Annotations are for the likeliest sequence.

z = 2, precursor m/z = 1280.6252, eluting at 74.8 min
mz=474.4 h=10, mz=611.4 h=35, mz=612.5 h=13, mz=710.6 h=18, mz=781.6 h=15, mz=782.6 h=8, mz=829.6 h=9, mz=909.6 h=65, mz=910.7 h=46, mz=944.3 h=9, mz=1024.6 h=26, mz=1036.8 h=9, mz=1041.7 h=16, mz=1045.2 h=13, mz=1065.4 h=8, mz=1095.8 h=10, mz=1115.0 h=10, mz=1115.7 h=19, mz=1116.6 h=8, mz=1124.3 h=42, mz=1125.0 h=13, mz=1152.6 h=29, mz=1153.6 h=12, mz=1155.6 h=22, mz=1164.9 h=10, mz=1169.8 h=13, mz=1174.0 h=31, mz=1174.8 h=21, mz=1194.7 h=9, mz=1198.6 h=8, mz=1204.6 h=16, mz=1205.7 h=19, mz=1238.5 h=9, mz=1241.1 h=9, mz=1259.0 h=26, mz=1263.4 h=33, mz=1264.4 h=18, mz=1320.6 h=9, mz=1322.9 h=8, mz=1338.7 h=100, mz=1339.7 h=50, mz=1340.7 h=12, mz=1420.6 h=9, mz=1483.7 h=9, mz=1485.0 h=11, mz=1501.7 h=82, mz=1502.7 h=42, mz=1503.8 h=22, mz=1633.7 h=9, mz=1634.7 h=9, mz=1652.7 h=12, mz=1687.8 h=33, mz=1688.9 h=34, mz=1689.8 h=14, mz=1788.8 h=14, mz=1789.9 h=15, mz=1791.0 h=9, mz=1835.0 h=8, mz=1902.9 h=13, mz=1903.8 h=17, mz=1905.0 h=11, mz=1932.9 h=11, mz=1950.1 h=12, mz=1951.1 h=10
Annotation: y11 = 1338.7, y12 = 1501.7, y7 = 909.6, y11 iso1 = 1339.7, y7 iso1 = 910.7, y12 iso1 = 1502.7, y18++ = 1124.3, y4 = 611.4, y13 iso1 = 1688.9, y13 = 1687.8, y19++ = 1174.0, y9 = 1152.6, y8 = 1024.6, b10-NH3 = 1205.7, y5 = 710.6, y15 iso1 = 1903.8, b10-H2O = 1204.6, y14 iso1 = 1789.9, y6 = 781.6, y14 = 1788.8, y4 iso1 = 612.5, y16++ = 1045.2, y15 = 1902.9, y9 iso1 = 1153.6, b17 = 1950.1, b17-NH3 = 1932.9, y3 = 474.4, b17 iso1 = 1951.1, y17++ = 1095.8, y12-H2O = 1483.7, b14-H2O = 1633.7, y6 iso1 = 782.6
Peptide call: TLVGTWNTWYGEQDQAVHLWR
Probability correct: 0.99
Modified residues: none | Formula: C118H166N32O33 | Share of listed intensity explained: 68% | Cleavages seen: 16 of 20 | Source protein: Protein NipSnap homolog 2 (Nipsnap2, O55126) | Species: Mus musculus | Precursor neutral mass: 2559.236 Da | Specificity: one end was not made by the enzyme

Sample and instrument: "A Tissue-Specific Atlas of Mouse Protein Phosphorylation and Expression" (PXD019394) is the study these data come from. The sample analysed here came from Mus musculus. Sample conditions: run type: fraction series; material: brain; extract: whole proteome, in-gel tryptic digest; fraction: 10. The protease used was trypsin. Which instrument and fragmentation? LTQ Orbitrap and CID. The fragment scans are low resolution (about ±0.5 m/z).